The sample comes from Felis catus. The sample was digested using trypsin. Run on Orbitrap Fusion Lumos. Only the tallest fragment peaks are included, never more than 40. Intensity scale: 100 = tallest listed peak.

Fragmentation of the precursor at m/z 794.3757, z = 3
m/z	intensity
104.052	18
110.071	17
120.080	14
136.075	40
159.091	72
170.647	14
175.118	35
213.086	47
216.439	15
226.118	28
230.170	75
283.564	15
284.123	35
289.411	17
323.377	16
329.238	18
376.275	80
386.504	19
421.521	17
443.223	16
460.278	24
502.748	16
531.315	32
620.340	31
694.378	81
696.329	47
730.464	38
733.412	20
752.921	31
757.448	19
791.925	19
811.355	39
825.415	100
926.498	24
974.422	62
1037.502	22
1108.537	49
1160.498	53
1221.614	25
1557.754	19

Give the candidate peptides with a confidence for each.
[TMT6plex]-VMAYMPDAIWYDYETGAR, 99%

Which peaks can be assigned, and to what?
y1+ 175.118
y6+ 696.329
y7+ 811.355
y8+ 974.422
y9+ 1160.498
b1+ 329.238
b2+ 460.278
b3+ 531.315
b4+ 694.378
b5+ 825.415
b7+ 1037.502
b8+ 1108.537
b9+ 1221.614
internal-PD 213.086
internal-PDA 284.123
Imm-M 104.052
Imm-Y 136.075
Imm-W 159.091
whole tag 230.170

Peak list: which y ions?
y1, y6, y7, y8 and y9.

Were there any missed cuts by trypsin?
It has none.